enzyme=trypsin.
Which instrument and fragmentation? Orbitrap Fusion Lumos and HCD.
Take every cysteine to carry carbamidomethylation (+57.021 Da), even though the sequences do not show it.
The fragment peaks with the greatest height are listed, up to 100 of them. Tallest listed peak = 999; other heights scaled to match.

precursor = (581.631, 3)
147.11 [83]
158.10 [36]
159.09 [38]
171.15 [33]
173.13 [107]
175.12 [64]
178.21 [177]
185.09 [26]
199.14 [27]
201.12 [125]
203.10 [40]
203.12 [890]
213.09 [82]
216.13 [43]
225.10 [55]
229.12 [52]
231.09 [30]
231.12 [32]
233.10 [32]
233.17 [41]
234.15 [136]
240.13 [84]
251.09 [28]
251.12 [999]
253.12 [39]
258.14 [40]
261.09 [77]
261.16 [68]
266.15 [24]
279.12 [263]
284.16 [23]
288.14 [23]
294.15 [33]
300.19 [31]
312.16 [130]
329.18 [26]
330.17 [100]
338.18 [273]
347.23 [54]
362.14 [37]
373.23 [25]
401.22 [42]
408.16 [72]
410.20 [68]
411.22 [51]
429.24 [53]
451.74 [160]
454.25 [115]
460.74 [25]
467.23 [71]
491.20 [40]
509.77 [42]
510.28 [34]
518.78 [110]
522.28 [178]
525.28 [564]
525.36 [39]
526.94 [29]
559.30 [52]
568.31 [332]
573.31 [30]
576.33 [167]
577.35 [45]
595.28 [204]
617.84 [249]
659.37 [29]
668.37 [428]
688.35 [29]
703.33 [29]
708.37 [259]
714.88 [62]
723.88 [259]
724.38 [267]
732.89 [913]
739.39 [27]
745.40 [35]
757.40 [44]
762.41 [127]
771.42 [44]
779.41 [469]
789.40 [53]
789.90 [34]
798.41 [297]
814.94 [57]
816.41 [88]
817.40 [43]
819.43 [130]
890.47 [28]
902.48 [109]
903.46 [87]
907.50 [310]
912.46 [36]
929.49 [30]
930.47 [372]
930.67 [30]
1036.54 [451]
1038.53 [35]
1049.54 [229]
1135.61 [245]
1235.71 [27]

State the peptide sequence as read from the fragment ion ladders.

With a charge of 3+, the precursor at m/z 581.631 amounts to 1741.871 Da as a neutral molecule.

The y-ion series, read from the C-terminus, with a start of 19.018 (water plus a proton):
y1 175.12: +156.10 = R
y2 338.18: +163.06 = Y
y3 467.23: +129.05 = E
y4 595.28: +128.05 = Q
y5 708.37: +113.09 = L/I
y6 779.41: +71.04 = A
y7 907.50: +128.09 = K
y8 1036.54: +129.04 = E
y9 1135.61: +99.07 = V
From: last y ion; to: whole peptide (MH+); difference: 607.27 = residues left unassigned

For the b series, read from the N-terminus and start from a proton (1.007):
b2 279.12: +278.11 = a gap that could be F + M
b3 408.16: +129.04 = E

Between the cleavages of b 408.16 and y 1135.61, by the precursor mass: 200.12 = a gap that could be L/I + S, or T + V

These singly charged ions give only part of the sequence: [278.11]E[200.12]VEKALQEYR. I and L are not distinguished.

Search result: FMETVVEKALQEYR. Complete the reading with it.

The gap of 278.11 is FM, calculated 278.109.
The gap of 200.12 is TV, calculated 200.116.
Total: 1741.871 Da calculated, 1741.871 Da from the precursor.

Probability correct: 0.99
Marked peaks: 171.15: internal VV-CO; 173.13: internal TV-CO; 175.12: y1; 199.14: internal VV; 201.12: internal TV; 229.12: internal VE; 233.10: internal ME-CO; 240.13: internal EK-H2O; 251.12: a2; 258.14: internal EK; 261.09: internal ME; 279.12: b2; 300.19: internal TVV; 312.16: internal ETV-H2O; 329.18: internal EKA; 330.17: internal ETV; 338.18: y2; 362.14: internal MET; 408.16: b3; 429.24: internal ETVV; 454.25: y7 2+; 467.23: y3; 491.20: b4-H2O; 509.77: y8-H2O 2+; 518.78: y8 2+; 568.31: y9 2+; 595.28: y4; 617.84: y10 2+; 659.37: y11-H2O 2+; 668.37: y11 2+; 708.37: y5; 723.88: y12-H2O 2+; 724.38: y12-H2O 2+ isotope; 732.89: y12 2+; 779.41: y6; 789.40: y13-H2O 2+; 789.90: y13-NH3 2+; 798.41: y13 2+; 890.47: y7-NH3; 907.50: y7; 1036.54: y8; 1135.61: y9